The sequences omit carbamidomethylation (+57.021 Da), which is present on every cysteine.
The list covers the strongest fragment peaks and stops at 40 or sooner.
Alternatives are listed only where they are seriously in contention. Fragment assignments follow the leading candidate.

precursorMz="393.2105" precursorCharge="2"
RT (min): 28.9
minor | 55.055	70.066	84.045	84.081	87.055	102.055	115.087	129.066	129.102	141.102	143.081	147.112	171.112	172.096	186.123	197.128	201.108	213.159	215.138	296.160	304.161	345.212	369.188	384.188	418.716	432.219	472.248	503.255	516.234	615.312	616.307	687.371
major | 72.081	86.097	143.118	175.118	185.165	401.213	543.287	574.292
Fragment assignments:
ion	m/z
immonium P	70.066
immonium E-H2O	84.045
immonium L/I	86.097
a1	102.055
y1	175.118
a2	215.138
b3-H2O	296.160
y2	304.161
y3-NH3	384.188
y3	401.213
y4	472.248
y5	543.287
Hits:
1. EIAAPER (confidence 99%)
Mods: none
Formula: C33H56N10O12
Mass error: -1.9 ppm
Measured neutral mass: 784.406 Da

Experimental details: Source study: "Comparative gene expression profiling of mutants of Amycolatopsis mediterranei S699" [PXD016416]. The sample comes from Amycolatopsis mediterranei S699. Experimental condition: material: cells. Protein digestion was performed with trypsin. Mass spectrometer: Q Exactive.